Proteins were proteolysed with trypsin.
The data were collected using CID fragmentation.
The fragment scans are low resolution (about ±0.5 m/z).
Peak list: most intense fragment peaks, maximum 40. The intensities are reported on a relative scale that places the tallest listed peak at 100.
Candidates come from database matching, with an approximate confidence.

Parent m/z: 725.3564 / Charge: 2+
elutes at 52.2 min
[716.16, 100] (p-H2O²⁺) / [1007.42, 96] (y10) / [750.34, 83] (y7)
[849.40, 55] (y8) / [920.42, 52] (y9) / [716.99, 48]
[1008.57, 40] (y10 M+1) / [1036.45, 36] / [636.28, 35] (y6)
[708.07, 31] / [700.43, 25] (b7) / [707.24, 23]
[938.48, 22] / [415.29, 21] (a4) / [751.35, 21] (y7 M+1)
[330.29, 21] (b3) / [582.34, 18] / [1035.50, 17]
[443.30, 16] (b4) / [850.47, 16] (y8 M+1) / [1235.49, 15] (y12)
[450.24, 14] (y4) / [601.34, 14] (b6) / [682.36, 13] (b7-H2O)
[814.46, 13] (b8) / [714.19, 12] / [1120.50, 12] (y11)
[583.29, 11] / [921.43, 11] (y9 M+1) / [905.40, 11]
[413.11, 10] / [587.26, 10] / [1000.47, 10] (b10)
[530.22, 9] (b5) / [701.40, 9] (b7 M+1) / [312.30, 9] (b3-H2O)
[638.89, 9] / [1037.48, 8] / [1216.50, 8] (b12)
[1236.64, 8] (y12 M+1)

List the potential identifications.
LTDISAVNGETDSK
Confidence: 99%
Competing matches: none

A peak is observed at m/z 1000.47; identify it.
For m/z 1000.47, the assignment is b10: the first 10 residues (LTDISAVNGE), charge 1+.